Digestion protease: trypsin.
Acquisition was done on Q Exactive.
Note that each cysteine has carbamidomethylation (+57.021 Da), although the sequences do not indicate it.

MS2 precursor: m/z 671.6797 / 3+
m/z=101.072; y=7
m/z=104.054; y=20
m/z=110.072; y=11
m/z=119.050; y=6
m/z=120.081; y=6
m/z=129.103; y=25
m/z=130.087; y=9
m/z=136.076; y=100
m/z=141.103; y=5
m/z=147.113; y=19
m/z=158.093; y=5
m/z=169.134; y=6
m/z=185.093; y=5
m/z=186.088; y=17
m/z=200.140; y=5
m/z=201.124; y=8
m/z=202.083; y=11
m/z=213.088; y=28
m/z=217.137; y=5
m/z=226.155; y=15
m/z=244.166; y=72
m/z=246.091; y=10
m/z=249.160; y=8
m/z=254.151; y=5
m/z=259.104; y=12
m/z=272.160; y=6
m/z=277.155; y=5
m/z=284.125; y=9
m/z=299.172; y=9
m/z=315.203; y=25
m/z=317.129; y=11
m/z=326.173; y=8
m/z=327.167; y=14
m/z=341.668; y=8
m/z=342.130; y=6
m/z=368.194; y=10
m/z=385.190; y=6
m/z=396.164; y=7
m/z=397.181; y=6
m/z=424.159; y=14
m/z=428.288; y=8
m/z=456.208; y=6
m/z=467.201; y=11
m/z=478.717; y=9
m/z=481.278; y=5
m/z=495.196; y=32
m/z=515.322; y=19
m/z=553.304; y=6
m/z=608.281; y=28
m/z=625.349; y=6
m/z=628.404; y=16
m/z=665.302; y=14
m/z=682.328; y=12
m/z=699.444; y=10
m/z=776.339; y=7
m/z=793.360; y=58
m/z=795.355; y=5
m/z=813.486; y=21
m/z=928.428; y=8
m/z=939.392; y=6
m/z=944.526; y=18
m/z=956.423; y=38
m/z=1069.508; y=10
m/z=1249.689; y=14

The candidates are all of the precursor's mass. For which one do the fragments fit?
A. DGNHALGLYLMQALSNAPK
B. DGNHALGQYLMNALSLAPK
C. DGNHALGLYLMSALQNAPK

Choose B, DGNHALGQYLMNALSLAPK.

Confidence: very high, 99%
Labelled peaks: imm(Q) at 101.072, imm(M) at 104.054, imm(H) at 110.072, y1-H2O at 129.103, y1-NH3 at 130.087, imm(Y) at 136.076, y1 at 147.113, int. GQ-CO at 158.093, int. GQ at 186.088, int. LS at 201.124, y2-H2O at 226.155, y2 at 244.166, int. MN at 246.091, y5-H2O++ at 249.160, int. ALS-H2O at 254.151, a3 at 259.104, int. ALS at 272.160, int. YL at 277.155, int. LGQ at 299.172, y3 at 315.203, int. MNA at 317.129, a4 at 396.164, b8++ at 397.181, b4 at 424.159, y4 at 428.288, a5 at 467.201, b9++ at 478.717, b5 at 495.196, y5 at 515.322, b6 at 608.281, y6 at 628.404, b7 at 665.302, y7 at 699.444, b8-NH3 at 776.339, b8 at 793.360, y8 at 813.486, a9 at 928.428, b9-NH3 at 939.392, y9 at 944.526, b9 at 956.423, b10 at 1069.508